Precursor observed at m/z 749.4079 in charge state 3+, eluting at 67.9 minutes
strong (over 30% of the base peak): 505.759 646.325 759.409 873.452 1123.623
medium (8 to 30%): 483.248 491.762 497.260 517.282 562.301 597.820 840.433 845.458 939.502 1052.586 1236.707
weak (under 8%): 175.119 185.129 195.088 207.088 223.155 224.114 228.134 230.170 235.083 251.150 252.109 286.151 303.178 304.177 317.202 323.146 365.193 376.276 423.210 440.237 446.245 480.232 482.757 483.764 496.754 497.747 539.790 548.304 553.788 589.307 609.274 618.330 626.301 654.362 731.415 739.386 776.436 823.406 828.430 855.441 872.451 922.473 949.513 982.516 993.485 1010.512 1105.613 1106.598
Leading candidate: [TMT6plex]-SEAEINHIALVTLEGHQR
Est. probability: 99%
Alternative assignments: nothing close
PTMs: a TMT 6/10/11-plex tag on the N-terminus
Formula: C94[13C]4H161N28[15N]O31
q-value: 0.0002
Source protein: Flotillin-1 (Flo1, O61491)
Protein positions: 95-112
Assignments: 175.119 (y(1)), 185.129 (int. IA), 195.088 (int. GH), 223.155 (int. HI-CO), 224.114 (int. NH-CO), 228.134 (int. IN), 230.170 (tag ion), 251.150 (int. HI), 252.109 (int. NH), 286.151 (y(2)-NH3), 303.178 (y(2)), 317.202 (b(1)), 323.146 (int. GHQ), 365.193 (int. INH), 423.210 (y(3)-NH3), 440.237 (y(3)), 446.245 (b(2)), 480.232 (y(4)-NH3), 496.754 (b(7)-H2O^2+), 497.260 (y(4)), 505.759 (b(7)^2+), 517.282 (b(3)), 553.788 (b(8)-NH3^2+), 562.301 (b(8)^2+), 589.307 (b(9)-NH3^2+), 597.820 (b(9)^2+), 609.274 (y(5)-NH3), 618.330 (a(4)), 626.301 (y(5)), 646.325 (b(4)), 654.362 (b(10)^2+), 731.415 (a(5)), 739.386 (y(6)), 759.409 (b(5)), 823.406 (y(7)-NH3), 840.433 (y(7)), 845.458 (a(6)), 855.441 (b(6)-H2O), 873.452 (b(6)), 922.473 (y(8)-NH3), 939.502 (y(8)), 982.516 (a(7)), 993.485 (b(7)-NH3), 1010.512 (b(7)), 1052.586 (y(9)), 1105.613 (y(10)-H2O), 1106.598 (y(10)-NH3), 1123.623 (y(10)), 1236.707 (y(11))

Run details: Organism(s): Drosophila melanogaster. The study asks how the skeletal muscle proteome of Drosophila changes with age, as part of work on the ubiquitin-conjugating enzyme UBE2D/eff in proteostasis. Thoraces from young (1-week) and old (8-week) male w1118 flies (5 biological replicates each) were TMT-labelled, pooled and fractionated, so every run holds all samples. The sample: run type: fraction series; strain: w1118; material: thorax (skeletal muscle), male; mixed conditions: age 1 week and 8 weeks; fraction: 12. Protease: trypsin. Fragmentation by HCD; spectra measured on Orbitrap Fusion.